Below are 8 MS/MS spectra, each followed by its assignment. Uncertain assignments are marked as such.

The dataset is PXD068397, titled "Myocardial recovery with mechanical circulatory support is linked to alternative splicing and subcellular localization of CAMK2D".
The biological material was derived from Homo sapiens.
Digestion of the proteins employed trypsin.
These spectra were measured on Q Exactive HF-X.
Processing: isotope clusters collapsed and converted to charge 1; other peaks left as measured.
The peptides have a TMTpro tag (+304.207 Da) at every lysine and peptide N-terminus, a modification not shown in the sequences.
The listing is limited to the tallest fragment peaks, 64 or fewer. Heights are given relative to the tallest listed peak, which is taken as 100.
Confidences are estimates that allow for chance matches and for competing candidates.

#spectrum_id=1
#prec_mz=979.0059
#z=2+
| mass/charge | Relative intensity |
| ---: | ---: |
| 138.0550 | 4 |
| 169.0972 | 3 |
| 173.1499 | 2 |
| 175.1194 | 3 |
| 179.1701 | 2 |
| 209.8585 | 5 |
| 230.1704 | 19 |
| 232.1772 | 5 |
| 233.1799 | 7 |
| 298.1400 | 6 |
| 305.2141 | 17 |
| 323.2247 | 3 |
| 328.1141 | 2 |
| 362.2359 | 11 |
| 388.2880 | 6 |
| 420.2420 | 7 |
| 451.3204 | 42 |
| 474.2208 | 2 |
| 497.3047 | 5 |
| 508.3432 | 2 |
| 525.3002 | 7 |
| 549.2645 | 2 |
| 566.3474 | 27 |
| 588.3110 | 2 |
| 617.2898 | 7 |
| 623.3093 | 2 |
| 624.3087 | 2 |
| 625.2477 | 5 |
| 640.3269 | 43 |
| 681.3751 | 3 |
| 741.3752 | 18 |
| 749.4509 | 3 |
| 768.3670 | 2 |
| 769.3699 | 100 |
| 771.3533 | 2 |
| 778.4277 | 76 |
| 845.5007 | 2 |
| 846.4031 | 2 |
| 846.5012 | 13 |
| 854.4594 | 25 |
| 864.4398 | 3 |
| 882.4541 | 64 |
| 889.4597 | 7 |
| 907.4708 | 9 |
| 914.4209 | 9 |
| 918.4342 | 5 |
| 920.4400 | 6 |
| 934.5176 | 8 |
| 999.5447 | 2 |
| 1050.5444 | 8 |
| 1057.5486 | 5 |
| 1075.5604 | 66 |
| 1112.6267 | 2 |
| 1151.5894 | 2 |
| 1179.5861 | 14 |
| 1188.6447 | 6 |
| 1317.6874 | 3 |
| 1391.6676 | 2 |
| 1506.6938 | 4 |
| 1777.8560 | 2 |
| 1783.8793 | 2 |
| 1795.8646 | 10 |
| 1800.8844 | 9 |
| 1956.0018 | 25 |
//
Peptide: not identified

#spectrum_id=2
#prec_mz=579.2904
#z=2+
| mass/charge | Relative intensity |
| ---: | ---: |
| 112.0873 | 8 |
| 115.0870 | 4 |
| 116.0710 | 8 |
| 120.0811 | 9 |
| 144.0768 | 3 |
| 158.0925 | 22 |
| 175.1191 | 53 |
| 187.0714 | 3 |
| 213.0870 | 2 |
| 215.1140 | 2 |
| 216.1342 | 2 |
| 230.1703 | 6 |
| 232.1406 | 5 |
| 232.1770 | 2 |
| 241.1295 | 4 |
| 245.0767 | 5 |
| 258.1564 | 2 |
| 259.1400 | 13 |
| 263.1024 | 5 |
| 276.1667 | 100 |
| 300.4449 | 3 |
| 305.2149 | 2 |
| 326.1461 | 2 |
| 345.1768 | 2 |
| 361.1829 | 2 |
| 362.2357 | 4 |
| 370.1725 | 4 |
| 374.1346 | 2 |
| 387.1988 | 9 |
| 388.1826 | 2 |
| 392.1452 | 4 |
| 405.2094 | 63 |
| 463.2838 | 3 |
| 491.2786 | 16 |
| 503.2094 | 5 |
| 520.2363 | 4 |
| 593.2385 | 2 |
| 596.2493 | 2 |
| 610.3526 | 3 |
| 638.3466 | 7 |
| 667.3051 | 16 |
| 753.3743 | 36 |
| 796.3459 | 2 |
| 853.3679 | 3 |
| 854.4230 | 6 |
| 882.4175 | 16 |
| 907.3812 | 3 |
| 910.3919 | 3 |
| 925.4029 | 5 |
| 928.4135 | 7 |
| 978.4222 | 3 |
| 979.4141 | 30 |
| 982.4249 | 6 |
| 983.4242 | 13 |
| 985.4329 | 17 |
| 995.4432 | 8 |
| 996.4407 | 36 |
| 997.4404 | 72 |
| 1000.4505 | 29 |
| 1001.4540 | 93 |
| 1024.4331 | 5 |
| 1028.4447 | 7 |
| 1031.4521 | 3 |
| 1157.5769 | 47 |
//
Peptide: GEFDETR (secure)
Mods: only the fixed ones | Cleavages seen: 6 of 6 | Protein: Myomesin-1 (MYOM1, P52179)
Matched peaks: {"y1": 175.1191, "y2": 276.1667, "y3": 405.2094, "y4": 520.2363, "y5": 667.3051, "y6": 796.3459, "b1": 362.2357, "b2": 491.2786, "b3": 638.3466, "b4": 753.3743, "b5": 882.4175, "y1-NH3": 158.0925, "y2-H2O": 258.1564, "y2-NH3": 259.1400, "y3-H2O": 387.1988, "y3-NH3": 388.1826, "y4-NH3": 503.2094, "a2": 463.2838, "a3": 610.3526, "a5": 854.4230, "precursor": 1157.5769, "int(DE)": 245.0767, "int(FD)": 263.1024, "int(EFD-H2O)": 374.1346, "int(EFD)": 392.1452, "imm(R-NH3)": 112.0873, "imm(F)": 120.0811, "whole tag": 305.2149}

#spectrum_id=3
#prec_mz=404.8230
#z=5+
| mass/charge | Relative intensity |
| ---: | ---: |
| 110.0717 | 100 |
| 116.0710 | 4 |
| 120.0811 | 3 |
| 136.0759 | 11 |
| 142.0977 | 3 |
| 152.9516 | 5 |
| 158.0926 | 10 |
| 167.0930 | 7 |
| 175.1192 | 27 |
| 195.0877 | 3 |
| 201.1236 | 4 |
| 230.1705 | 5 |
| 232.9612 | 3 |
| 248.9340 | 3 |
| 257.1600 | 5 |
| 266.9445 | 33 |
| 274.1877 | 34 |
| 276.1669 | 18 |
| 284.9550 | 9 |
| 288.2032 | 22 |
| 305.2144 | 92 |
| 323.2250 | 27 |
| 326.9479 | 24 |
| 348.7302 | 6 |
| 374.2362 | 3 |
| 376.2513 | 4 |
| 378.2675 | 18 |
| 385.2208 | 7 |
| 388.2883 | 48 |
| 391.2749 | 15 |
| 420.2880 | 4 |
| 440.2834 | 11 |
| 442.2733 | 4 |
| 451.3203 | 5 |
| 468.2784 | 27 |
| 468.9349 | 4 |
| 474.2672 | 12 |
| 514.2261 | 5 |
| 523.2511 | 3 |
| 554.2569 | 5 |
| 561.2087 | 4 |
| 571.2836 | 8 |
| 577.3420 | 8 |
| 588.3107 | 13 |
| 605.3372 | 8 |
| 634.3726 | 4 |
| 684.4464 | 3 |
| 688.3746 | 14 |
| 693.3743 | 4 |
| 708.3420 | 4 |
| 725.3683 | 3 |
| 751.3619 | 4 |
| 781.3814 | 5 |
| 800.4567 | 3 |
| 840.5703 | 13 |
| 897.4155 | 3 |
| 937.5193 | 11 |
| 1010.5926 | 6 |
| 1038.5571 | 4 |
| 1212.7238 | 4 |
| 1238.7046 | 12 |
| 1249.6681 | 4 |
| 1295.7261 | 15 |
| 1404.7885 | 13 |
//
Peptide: no reliable match

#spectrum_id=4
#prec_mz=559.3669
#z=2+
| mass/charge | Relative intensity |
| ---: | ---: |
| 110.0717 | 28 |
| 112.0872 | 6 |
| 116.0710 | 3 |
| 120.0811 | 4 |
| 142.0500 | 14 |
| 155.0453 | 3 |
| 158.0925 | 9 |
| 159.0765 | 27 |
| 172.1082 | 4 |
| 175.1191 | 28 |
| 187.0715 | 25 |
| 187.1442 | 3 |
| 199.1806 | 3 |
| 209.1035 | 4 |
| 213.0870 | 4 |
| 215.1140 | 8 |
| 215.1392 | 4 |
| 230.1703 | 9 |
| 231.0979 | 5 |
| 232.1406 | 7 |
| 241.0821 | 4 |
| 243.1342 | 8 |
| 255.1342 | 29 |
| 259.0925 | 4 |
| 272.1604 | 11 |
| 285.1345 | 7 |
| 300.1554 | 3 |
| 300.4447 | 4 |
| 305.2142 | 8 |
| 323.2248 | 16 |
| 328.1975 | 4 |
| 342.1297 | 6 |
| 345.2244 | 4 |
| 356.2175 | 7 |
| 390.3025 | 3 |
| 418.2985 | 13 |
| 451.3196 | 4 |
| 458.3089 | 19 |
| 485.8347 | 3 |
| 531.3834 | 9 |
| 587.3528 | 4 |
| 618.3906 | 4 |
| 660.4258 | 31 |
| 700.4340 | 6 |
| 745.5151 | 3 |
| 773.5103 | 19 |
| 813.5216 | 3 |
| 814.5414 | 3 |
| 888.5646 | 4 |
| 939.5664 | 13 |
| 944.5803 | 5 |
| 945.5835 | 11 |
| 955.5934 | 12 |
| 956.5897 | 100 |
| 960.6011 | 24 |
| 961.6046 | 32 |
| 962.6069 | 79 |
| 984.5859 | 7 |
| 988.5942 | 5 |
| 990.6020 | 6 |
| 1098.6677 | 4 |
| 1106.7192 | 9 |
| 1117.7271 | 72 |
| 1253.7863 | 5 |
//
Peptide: LLELIGR (uncertain); else LLELLGR (uncertain)
Matched peaks (first sequence): {"y1": 175.1191, "y2": 232.1406, "y3": 345.2244, "y4": 458.3089, "y5": 587.3528, "y6": 700.4340, "b1": 418.2985, "b2": 531.3834, "b3": 660.4258, "b4": 773.5103, "y1-NH3": 158.0925, "y2-NH3": 215.1140, "y3-NH3": 328.1975, "a1": 390.3025, "a4": 745.5151, "precursor": 1117.7271, "imm(R-NH3)": 112.0872, "whole tag": 305.2142}

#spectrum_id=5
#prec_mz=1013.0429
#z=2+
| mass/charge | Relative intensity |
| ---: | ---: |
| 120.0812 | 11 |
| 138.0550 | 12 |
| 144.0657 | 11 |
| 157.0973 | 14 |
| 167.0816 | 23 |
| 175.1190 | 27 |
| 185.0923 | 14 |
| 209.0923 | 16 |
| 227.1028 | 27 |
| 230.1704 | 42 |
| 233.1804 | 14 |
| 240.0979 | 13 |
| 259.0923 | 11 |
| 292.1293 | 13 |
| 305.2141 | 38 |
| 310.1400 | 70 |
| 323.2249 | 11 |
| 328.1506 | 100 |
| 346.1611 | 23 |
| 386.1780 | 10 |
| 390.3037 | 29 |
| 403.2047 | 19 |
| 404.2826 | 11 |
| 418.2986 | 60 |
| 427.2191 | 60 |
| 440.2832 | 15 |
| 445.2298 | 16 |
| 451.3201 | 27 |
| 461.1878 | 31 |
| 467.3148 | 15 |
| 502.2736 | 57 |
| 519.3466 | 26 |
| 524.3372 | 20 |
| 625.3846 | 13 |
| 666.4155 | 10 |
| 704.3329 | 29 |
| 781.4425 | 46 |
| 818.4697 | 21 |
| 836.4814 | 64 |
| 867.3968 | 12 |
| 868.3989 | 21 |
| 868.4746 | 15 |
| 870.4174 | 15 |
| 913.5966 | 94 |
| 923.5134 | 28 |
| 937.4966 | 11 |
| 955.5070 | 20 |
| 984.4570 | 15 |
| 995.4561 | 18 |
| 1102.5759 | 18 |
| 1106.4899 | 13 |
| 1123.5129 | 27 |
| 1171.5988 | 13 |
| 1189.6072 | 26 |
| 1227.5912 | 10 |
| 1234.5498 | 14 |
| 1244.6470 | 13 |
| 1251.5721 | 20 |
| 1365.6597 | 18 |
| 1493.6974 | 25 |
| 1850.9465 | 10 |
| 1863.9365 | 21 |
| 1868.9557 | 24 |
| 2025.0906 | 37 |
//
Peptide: no reliable match

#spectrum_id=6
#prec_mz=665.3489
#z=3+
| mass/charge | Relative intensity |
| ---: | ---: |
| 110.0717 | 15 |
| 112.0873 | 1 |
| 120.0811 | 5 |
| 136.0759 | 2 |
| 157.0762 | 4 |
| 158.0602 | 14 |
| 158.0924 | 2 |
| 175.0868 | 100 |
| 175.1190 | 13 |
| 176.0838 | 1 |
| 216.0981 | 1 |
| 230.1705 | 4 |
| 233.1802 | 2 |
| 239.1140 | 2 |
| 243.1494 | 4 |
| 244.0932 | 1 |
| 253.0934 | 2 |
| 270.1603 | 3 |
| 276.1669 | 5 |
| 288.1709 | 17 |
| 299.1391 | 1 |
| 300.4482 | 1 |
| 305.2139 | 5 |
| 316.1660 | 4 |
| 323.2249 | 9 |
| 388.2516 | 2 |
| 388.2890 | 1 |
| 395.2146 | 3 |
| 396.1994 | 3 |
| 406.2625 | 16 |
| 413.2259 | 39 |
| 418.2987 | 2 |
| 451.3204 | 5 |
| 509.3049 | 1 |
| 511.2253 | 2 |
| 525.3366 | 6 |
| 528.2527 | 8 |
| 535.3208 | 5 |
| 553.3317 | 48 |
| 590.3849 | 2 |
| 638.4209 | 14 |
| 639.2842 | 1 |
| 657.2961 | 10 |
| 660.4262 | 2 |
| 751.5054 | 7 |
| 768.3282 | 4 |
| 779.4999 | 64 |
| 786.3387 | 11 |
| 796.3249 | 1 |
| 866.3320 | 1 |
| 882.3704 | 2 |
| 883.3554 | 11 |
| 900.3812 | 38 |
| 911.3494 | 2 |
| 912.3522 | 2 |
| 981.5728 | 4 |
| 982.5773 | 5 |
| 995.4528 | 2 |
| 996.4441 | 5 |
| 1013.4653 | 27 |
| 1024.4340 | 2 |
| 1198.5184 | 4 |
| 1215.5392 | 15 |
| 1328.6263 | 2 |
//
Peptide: not identified

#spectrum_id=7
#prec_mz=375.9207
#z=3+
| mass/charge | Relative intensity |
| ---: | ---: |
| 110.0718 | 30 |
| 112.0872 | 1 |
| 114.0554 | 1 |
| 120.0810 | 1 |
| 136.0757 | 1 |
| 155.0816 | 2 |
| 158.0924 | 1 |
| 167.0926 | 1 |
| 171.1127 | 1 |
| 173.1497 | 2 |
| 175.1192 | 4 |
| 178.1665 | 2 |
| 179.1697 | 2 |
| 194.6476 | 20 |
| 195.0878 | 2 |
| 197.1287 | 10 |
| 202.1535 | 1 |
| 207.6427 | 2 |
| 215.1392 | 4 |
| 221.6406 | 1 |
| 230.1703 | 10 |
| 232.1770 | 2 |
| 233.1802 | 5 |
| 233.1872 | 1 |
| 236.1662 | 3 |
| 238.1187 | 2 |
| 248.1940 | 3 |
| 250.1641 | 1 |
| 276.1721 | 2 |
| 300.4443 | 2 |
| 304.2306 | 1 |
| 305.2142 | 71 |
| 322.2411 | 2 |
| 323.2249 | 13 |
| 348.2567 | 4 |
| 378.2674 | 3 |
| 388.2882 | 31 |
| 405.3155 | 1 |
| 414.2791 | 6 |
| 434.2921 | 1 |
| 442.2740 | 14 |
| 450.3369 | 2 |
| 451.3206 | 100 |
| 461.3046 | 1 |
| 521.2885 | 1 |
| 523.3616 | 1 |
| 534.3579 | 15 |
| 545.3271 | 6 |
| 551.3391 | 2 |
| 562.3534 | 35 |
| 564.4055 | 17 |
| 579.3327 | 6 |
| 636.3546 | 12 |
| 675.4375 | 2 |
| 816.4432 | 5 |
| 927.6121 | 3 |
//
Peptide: unknown

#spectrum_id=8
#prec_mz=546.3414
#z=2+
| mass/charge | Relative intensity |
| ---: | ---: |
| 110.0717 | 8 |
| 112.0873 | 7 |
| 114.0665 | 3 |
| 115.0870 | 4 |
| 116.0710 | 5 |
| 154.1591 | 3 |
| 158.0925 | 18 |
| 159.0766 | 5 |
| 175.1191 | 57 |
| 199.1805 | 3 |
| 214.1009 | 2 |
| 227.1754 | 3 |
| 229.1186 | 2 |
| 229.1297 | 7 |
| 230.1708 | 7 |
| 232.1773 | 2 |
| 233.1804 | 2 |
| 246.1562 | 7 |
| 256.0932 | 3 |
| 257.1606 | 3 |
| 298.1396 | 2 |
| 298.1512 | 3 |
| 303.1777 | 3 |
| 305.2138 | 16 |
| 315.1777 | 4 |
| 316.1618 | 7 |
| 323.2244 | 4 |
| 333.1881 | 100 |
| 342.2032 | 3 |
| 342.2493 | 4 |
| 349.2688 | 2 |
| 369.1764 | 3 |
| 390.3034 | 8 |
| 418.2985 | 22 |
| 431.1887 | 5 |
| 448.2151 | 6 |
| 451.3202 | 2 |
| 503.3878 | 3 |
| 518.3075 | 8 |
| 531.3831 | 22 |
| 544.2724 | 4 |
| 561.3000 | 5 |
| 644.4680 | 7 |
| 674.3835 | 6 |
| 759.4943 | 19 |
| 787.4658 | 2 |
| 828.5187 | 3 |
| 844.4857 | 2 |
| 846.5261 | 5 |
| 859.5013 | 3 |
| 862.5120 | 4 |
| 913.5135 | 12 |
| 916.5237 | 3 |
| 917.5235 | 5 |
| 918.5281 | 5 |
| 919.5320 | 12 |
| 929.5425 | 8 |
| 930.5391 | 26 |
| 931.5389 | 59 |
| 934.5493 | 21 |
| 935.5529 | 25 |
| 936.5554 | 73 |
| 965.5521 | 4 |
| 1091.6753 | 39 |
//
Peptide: LILDSAR (probable)
Mods: only the fixed ones | Cleavages seen: 6 of 6 | Protein: Transketolase (TKT, P29401)
Matched peaks: {"y1": 175.1191, "y2": 246.1562, "y3": 333.1881, "y4": 448.2151, "y5": 561.3000, "y6": 674.3835, "b1": 418.2985, "b2": 531.3831, "b3": 644.4680, "b4": 759.4943, "b5": 846.5261, "y1-NH3": 158.0925, "y2-NH3": 229.1297, "y3-H2O": 315.1777, "y3-NH3": 316.1618, "y4-NH3": 431.1887, "y5-NH3": 544.2724, "b5-H2O": 828.5187, "a1": 390.3034, "a2": 503.3878, "precursor": 1091.6753, "int(SA)": 159.0766, "int(IL-CO)": 199.1805, "int(IL)": 227.1754, "int(LD)": 229.1186, "int(ILD)": 342.2032, "imm(R-NH3)": 112.0873, "whole tag": 305.2138}